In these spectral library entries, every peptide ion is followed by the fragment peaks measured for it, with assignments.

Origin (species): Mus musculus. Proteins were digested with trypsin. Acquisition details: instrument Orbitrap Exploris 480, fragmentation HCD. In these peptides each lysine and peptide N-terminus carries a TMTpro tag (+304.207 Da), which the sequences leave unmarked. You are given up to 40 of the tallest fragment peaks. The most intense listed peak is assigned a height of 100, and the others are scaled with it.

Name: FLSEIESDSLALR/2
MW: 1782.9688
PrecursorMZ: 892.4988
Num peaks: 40
110.072 21
112.088 5 immonium R-17
120.081 11 immonium F
136.076 9
158.093 7 y1-17
175.120 39 y1
201.124 4 internal LS
230.171 15
233.181 5
271.177 6 y2-17
288.204 5 y2
305.215 14 tag ion
342.215 7 y3-17
359.242 5 y3
424.289 14 a1
447.769 5
451.321 9
452.284 31 b1
559.358 100 y5
565.369 13 b2
652.402 8 b3
674.387 5 y6
761.418 23 y7
781.446 26 b4
890.461 7 y8
894.529 14 b5
1003.545 18 y9
1023.573 9 b6
1132.587 6 y10
1219.620 20 y11
1225.634 8 b8
1332.704 22 y12
1479.776 8
1554.817 8
1605.821 6
1608.841 7
1609.837 9
1621.849 16
1622.845 41
1626.856 64
Match confidence: very strong